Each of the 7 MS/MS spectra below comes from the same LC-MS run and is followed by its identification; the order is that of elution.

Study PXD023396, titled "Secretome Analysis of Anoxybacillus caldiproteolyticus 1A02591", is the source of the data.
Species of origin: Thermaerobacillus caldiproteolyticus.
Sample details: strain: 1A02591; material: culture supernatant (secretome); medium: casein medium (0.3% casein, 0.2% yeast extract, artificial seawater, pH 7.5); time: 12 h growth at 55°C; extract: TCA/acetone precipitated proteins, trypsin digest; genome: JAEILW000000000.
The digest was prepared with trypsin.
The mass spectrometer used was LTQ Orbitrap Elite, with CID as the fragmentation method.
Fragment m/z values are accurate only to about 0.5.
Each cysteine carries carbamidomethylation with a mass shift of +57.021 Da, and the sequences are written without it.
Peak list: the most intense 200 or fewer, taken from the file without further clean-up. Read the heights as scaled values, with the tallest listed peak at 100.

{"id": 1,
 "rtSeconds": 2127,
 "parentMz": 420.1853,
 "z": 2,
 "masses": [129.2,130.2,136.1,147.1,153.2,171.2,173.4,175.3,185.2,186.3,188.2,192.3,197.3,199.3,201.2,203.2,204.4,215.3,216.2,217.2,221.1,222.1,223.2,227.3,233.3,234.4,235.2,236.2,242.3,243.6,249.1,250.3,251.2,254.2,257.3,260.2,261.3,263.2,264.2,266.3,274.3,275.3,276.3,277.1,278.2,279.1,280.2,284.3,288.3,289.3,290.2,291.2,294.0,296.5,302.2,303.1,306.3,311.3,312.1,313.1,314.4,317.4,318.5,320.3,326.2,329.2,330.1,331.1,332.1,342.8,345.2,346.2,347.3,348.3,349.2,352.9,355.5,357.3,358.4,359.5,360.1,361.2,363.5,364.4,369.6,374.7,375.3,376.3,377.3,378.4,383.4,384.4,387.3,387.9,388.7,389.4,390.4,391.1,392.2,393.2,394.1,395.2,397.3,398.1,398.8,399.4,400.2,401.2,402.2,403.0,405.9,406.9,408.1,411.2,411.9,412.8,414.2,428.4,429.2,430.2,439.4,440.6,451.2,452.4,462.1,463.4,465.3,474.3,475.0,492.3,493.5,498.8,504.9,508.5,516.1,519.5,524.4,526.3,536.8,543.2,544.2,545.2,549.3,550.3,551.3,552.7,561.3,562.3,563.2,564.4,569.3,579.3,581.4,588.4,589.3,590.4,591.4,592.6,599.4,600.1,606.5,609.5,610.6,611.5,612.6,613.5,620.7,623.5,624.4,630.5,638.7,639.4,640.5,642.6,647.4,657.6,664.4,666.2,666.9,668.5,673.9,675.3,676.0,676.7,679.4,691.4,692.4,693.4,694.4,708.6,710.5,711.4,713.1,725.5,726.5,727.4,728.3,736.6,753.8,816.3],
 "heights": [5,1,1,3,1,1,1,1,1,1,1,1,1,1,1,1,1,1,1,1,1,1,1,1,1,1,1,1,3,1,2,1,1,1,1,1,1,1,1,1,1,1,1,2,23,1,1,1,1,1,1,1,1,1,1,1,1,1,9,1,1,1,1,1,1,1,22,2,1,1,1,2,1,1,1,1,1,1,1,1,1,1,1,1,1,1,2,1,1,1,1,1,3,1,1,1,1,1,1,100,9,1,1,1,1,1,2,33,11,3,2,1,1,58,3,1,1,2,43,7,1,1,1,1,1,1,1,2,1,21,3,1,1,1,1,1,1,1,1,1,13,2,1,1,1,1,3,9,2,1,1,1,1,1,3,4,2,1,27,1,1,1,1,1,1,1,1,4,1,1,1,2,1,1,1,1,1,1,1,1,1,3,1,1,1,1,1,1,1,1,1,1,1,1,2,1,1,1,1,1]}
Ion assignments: {"147.1": "y_1", "278.2": "y_2", "393.2": "y_3", "492.3": "y_4", "312.1": "y_5²⁺", "562.3": "b_5", "330.1": "b_3-H2O", "429.2": "b_4-H2O", "544.2": "b_5-H2O", "675.3": "b_6-H2O", "411.2": "precursor-H2O²⁺", "394.1": "y_3 M+1", "430.2": "b_4-H2O M+1", "493.5": "y_4 M+1", "563.2": "b_5 M+1"}
Likeliest peptide: ESMVDMK - 99%
Matched intensity: 62%; Backbone bonds with an ion: 5 of 6; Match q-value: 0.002; Protein: Probable cytosol aminopeptidase (pepA, A0A7V9Z7X7)

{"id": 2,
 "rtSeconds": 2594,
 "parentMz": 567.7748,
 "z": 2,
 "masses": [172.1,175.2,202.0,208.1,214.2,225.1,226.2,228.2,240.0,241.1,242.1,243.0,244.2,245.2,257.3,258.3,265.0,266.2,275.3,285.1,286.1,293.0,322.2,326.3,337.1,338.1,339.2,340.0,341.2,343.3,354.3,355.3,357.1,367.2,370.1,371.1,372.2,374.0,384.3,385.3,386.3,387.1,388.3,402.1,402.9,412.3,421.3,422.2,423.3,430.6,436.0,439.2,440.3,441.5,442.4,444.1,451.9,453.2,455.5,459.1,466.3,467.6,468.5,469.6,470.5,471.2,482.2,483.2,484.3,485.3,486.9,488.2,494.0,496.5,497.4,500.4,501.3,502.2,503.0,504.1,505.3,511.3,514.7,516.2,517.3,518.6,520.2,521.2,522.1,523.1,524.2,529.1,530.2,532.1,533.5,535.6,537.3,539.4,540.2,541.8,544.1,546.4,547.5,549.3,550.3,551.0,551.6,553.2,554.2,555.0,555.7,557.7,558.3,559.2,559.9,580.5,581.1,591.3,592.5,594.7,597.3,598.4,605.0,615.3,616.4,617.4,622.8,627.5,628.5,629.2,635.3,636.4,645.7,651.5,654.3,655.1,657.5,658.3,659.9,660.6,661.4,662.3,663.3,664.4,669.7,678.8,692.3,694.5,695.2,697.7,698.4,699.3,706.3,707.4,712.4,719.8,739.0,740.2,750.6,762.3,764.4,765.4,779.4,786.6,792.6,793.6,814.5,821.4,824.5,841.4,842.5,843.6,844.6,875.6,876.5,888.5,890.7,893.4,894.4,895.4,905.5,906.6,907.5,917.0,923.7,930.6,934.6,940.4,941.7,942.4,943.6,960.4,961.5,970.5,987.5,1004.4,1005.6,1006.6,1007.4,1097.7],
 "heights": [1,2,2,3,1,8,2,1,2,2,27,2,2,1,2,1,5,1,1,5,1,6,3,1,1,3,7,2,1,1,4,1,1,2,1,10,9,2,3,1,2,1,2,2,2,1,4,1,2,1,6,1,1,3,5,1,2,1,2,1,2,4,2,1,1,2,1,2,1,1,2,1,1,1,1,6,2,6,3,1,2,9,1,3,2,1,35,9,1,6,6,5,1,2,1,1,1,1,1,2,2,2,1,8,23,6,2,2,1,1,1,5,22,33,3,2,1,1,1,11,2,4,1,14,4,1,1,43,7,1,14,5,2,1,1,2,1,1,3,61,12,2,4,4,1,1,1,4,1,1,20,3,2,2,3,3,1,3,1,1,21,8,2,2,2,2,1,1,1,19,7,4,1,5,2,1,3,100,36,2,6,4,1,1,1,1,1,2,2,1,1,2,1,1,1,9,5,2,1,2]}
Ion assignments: {"322.2": "y_2", "423.3": "y_3", "520.2": "y_4", "635.3": "y_5", "764.4": "y_6", "893.4": "y_7", "511.3": "y_8²⁺", "242.1": "b_2", "371.1": "b_3", "500.4": "b_4", "615.3": "b_5", "712.4": "b_6", "1004.4": "y_8-NH3", "225.1": "b_2-NH3", "559.2": "precursor-H2O²⁺", "501.3": "b_4 M+1", "521.2": "y_4 M+1", "616.4": "b_5 M+1", "636.4": "y_5 M+1", "765.4": "y_6 M+1", "894.4": "y_7 M+1", "1005.6": "y_8-NH3 M+1"}
Likeliest peptide: LQEEDPTFR - 99%
Matched intensity: 39%; Backbone bonds with an ion: 7 of 8; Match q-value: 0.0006; Protein: Elongation factor G (fusA, A0A7V9ZAA2)

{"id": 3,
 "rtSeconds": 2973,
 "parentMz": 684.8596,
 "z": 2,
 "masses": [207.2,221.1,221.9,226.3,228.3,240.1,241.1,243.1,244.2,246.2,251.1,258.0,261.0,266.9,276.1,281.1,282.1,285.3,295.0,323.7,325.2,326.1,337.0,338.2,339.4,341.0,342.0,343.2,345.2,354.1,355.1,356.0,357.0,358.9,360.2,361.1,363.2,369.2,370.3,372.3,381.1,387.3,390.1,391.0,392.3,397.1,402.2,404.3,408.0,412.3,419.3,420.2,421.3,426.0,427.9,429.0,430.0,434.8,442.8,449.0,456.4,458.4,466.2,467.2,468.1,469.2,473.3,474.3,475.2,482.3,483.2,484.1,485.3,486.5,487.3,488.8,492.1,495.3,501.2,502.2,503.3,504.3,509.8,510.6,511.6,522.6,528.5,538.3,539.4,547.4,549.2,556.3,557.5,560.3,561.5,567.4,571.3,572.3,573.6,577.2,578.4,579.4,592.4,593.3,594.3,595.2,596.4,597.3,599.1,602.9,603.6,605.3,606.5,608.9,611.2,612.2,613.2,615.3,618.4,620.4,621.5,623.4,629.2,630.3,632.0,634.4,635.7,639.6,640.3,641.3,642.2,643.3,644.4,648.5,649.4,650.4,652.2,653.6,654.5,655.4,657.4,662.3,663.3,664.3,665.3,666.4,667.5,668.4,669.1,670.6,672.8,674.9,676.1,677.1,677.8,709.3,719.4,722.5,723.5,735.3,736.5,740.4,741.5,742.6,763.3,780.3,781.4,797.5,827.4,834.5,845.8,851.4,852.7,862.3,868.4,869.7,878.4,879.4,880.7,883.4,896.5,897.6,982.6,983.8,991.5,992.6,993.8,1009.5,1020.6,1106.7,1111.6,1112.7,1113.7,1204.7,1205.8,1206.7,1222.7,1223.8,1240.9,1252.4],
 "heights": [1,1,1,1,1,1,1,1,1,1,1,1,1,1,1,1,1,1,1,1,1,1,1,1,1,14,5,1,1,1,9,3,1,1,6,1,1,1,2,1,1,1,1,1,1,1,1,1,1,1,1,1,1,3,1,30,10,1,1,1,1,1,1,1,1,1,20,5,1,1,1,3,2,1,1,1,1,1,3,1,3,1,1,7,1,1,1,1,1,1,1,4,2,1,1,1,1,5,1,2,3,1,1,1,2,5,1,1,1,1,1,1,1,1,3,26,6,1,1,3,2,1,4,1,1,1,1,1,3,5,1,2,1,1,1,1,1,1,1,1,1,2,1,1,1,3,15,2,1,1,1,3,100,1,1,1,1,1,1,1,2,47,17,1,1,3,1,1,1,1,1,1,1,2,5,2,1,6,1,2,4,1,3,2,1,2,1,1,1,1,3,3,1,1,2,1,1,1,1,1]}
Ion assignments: {"360.2": "y_3", "473.3": "y_4", "572.3": "y_5", "740.4": "y_7", "982.6": "y_9", "1111.6": "y_10", "556.3": "y_10²⁺", "501.2": "b_4", "629.2": "b_5", "896.5": "b_8", "484.1": "b_4-NH3", "611.2": "b_5-H2O", "612.2": "b_5-NH3", "780.3": "b_7-NH3", "879.4": "b_8-NH3", "992.6": "b_9-NH3", "676.1": "precursor-H2O²⁺", "361.1": "y_3 M+1", "474.3": "y_4 M+1", "502.2": "b_4 M+1", "613.2": "b_5-NH3 M+1", "630.3": "b_5 M+1", "741.5": "y_7 M+1", "781.4": "b_7-NH3 M+1", "897.6": "b_8 M+1", "983.8": "y_9 M+1", "993.8": "b_9-NH3 M+1", "1112.7": "y_10 M+1"}
Likeliest peptide: QEENQPAVLNVK - 99%
Matched intensity: 52%; Backbone bonds with an ion: 7 of 11; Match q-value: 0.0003; Protein: YtkA-like domain-containing protein (HNR31_001013, A0A7V9Z5B5)

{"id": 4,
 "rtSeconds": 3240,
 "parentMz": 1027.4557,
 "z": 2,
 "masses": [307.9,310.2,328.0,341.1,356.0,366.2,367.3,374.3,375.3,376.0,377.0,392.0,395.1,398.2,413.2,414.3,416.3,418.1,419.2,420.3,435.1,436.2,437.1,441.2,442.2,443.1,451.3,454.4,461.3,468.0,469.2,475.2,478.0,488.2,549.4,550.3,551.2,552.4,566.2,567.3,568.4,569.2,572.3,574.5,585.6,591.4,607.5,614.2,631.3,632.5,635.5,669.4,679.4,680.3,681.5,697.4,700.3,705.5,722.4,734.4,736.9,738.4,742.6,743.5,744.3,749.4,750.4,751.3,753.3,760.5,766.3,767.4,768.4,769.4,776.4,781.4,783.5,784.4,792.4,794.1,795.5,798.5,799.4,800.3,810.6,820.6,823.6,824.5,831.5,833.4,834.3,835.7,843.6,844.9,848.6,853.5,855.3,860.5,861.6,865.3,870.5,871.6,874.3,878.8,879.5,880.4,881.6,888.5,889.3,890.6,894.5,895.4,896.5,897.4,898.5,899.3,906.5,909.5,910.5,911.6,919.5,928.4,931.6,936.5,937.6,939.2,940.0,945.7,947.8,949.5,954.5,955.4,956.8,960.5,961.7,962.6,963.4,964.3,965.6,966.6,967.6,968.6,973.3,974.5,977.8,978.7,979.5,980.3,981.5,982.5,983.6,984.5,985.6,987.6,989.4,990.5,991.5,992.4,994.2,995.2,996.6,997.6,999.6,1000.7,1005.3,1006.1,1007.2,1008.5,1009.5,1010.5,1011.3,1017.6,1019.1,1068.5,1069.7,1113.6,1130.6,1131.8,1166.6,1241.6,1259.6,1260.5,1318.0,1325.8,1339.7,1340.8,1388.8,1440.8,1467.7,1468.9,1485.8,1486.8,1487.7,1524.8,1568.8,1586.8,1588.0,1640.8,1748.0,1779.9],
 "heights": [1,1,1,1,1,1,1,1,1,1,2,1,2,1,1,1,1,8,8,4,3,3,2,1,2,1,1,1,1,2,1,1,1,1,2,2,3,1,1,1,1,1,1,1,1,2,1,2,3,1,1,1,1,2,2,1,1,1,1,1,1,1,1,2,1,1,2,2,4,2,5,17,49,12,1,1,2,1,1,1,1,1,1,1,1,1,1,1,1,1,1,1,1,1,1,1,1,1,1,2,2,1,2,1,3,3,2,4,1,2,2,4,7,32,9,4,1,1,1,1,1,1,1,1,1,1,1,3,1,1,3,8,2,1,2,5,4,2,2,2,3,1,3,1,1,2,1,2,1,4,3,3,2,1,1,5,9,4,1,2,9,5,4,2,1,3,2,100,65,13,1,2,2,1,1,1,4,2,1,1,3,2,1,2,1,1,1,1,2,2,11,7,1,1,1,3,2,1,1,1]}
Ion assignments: {"631.3": "y_5", "760.5": "y_6", "888.5": "y_7", "1130.6": "y_9", "1259.6": "y_10", "1485.8": "y_12", "1586.8": "y_13", "614.2": "y_5-NH3", "999.6": "y_8-H2O", "551.2": "b_4-H2O", "767.4": "a_6", "896.5": "a_7", "552.4": "b_4-H2O M+1", "889.3": "y_7 M+1", "1000.7": "y_8-H2O M+1", "1260.5": "y_10 M+1", "1486.8": "y_12 M+1", "1588.0": "y_13 M+1"}
Likeliest peptide: CFCTPEELEQEREAQK - 90%
Matched intensity: 12%; Backbone bonds with an ion: 7 of 15; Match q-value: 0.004; Protein: Glutamate--tRNA ligase (gltX, A0A7V9Z9Y7)

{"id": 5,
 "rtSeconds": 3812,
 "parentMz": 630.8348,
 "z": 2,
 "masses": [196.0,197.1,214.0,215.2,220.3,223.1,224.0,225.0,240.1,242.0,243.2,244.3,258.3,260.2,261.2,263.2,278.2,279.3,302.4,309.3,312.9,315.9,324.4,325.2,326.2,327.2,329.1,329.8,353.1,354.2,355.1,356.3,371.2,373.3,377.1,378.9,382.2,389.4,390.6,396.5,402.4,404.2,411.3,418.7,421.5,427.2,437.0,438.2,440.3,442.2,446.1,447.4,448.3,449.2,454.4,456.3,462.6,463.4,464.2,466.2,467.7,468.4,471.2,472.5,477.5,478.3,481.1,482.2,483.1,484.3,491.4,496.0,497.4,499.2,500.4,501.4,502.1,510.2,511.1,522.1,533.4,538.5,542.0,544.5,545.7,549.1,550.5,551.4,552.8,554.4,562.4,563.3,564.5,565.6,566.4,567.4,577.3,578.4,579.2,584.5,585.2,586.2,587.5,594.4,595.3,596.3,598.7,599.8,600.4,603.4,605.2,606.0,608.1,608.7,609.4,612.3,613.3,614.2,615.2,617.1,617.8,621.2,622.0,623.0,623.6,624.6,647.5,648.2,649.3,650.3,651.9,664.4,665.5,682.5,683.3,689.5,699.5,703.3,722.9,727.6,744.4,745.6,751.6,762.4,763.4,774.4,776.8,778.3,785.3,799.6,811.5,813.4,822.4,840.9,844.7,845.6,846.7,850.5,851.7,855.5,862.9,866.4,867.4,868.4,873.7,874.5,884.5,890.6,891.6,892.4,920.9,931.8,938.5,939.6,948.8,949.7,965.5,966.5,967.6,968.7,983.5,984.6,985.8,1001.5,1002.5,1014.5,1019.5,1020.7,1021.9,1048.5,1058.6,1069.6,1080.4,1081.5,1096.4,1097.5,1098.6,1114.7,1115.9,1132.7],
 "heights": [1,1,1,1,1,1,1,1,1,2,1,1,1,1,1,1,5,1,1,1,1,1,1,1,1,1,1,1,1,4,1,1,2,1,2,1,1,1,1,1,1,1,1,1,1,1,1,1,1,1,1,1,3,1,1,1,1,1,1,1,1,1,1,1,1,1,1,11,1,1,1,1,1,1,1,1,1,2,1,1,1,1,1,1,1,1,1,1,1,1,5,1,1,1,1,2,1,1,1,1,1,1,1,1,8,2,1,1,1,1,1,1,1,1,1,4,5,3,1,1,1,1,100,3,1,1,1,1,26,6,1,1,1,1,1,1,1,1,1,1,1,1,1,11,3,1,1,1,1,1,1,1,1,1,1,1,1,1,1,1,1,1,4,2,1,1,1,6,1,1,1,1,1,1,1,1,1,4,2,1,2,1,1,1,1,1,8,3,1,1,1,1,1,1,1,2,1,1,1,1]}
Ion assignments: {"278.2": "y_2", "377.1": "y_3", "448.3": "y_4", "562.4": "y_5", "649.3": "y_6", "762.4": "y_7", "1019.5": "y_9", "242.0": "b_2", "612.3": "b_5", "354.2": "b_3-NH3", "482.2": "b_4-NH3", "595.3": "b_5-NH3", "867.4": "b_8-NH3", "966.5": "b_9-NH3", "1097.5": "b_10-NH3", "622.0": "precursor-H2O²⁺", "355.1": "b_3-NH3 M+1", "449.2": "y_4 M+1", "483.1": "b_4-NH3 M+1", "563.3": "y_5 M+1", "596.3": "b_5-NH3 M+1", "650.3": "y_6 M+1", "763.4": "y_7 M+1", "868.4": "b_8-NH3 M+1", "967.6": "b_9-NH3 M+1", "1020.7": "y_9 M+1", "1098.6": "b_10-NH3 M+1"}
Likeliest peptide: QLEQLSNAVMK - 99%
Matched intensity: 71%; Backbone bonds with an ion: 7 of 10; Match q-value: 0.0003; Protein: Phosphoglucomutase (HNR31_001492, A0A7W0BZR6)

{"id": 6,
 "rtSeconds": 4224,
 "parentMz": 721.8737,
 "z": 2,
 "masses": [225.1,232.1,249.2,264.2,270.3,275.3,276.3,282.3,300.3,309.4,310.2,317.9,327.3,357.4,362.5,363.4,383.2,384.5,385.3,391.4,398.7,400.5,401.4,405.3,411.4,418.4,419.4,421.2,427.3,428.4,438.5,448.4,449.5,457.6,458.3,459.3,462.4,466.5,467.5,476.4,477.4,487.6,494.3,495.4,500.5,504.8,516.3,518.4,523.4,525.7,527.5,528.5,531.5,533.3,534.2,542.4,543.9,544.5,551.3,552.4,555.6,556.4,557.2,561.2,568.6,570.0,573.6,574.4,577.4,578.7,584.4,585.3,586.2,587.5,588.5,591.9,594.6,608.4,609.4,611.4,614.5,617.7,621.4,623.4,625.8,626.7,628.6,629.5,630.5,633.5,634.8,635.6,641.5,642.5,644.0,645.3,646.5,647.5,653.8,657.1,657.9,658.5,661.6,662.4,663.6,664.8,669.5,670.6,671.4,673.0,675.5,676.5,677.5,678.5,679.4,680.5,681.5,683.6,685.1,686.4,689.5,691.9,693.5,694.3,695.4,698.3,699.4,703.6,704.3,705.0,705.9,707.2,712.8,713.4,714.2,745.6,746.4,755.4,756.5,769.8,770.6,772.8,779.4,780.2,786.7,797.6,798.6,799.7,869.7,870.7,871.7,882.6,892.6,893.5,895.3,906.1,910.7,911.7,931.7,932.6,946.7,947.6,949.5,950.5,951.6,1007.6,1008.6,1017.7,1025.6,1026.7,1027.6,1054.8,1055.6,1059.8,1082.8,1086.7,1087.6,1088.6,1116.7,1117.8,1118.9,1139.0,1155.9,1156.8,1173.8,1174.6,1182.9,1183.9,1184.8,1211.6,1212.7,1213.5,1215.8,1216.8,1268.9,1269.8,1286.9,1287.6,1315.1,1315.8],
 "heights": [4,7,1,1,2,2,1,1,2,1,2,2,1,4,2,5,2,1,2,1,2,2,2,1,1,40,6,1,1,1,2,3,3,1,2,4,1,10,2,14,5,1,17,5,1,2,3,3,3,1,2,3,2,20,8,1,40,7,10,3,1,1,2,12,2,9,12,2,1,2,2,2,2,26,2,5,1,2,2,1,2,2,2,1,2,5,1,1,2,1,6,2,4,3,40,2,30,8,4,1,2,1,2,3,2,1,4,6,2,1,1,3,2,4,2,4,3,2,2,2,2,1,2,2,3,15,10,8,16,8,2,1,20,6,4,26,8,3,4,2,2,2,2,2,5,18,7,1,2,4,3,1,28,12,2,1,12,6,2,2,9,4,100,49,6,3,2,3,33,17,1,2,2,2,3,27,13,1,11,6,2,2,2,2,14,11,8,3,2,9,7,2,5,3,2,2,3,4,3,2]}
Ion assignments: {"418.4": "y_4", "533.3": "y_5", "646.5": "y_6", "745.6": "y_7", "892.6": "y_8", "949.5": "y_9", "1086.7": "y_10", "543.9": "y_10²⁺", "1173.8": "y_11", "587.5": "y_11²⁺", "1286.9": "y_12", "644.0": "y_12²⁺", "357.4": "b_4", "494.3": "b_5", "551.3": "b_6", "797.6": "b_8", "910.7": "b_9", "1025.6": "b_10", "1082.8": "b_11", "1211.6": "b_12", "1269.8": "y_12-NH3", "476.4": "b_5-H2O", "680.5": "b_7-H2O", "1007.6": "b_10-H2O", "466.5": "a_5", "523.4": "a_6", "712.8": "precursor-H2O²⁺", "419.4": "y_4 M+1", "477.4": "b_5-H2O M+1", "495.4": "b_5 M+1", "534.2": "y_5 M+1", "552.4": "b_6 M+1", "647.5": "y_6 M+1", "746.4": "y_7 M+1", "798.6": "b_8 M+1", "893.5": "y_8 M+1", "911.7": "b_9 M+1", "950.5": "y_9 M+1", "1008.6": "b_10-H2O M+1", "1026.7": "b_10 M+1", "1087.6": "y_10 M+1", "1212.7": "b_12 M+1"}
Likeliest peptide: GVLSHGFVLDGEGR - 99%
Matched intensity: 60%; Backbone bonds with an ion: 11 of 13; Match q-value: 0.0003; Protein: Isoleucine--tRNA ligase (ileS, A0A7V9Z528)

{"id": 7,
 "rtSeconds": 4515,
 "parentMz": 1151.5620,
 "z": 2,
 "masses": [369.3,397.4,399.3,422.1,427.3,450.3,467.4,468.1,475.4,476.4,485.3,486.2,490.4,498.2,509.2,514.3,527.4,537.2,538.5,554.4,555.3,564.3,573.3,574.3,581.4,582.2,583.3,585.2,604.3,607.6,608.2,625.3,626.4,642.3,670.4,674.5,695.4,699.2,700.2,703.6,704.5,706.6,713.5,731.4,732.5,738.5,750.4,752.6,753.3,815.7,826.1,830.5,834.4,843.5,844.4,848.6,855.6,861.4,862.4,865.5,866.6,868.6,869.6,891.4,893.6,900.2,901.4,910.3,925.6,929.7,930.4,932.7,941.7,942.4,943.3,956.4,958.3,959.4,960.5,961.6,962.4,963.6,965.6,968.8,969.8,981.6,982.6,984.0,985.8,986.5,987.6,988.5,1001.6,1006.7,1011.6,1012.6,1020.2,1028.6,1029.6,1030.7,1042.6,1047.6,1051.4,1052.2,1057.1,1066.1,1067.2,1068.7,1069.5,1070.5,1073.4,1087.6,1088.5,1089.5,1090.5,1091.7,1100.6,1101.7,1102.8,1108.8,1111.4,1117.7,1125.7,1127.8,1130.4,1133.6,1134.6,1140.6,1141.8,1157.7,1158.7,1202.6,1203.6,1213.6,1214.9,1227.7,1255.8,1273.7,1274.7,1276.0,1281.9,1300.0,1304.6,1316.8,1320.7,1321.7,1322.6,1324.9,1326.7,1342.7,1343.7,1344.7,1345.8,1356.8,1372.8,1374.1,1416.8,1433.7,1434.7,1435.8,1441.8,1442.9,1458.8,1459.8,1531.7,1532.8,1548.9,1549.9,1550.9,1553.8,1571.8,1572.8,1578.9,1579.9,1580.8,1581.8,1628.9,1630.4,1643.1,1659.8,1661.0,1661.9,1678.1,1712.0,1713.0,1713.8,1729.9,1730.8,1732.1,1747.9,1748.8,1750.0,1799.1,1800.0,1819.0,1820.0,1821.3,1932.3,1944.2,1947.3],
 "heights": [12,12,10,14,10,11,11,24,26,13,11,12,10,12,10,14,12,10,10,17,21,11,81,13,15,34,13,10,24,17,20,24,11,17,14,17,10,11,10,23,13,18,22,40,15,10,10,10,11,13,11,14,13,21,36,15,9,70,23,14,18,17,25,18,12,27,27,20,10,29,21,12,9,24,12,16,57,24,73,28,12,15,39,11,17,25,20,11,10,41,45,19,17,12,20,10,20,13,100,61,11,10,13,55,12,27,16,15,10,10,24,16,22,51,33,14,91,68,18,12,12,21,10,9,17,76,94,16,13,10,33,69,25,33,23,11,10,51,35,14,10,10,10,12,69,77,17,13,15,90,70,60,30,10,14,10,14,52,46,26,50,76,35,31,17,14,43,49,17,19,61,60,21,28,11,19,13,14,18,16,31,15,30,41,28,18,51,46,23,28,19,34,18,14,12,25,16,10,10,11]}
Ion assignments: {"573.3": "y_5", "674.5": "y_6", "731.4": "y_7", "844.4": "y_8", "1029.6": "y_10", "1100.6": "y_11", "1213.6": "y_12", "607.6": "y_12²⁺", "1342.7": "y_13", "1441.8": "y_14", "1578.9": "y_15", "900.2": "y_17²⁺", "861.4": "b_8", "960.5": "b_9", "1089.5": "b_10", "1202.6": "b_11", "1273.7": "b_12", "1458.8": "b_14", "1571.8": "b_15", "1729.9": "b_17", "486.2": "b_5-H2O", "843.5": "b_8-H2O", "942.4": "b_9-H2O", "1326.7": "b_13-H2O", "1553.8": "b_15-H2O", "574.3": "y_5 M+1", "732.5": "y_7 M+1", "862.4": "b_8 M+1", "943.3": "b_9-H2O M+1", "961.6": "b_9 M+1", "1030.7": "y_10 M+1", "1090.5": "b_10 M+1", "1101.7": "y_11 M+1", "1203.6": "b_11 M+1", "1274.7": "b_12 M+1", "1343.7": "y_13 M+1", "1459.8": "b_14 M+1", "1572.8": "b_15 M+1", "1730.8": "b_17 M+1"}
Likeliest peptide: TVTSDGYHVELAANIGTPDDVK - 99%
Matched intensity: 34%; Backbone bonds with an ion: 11 of 21; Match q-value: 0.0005; Protein: Phosphoenolpyruvate-protein phosphotransferase (HNR31_000980, A0A7W0BY37)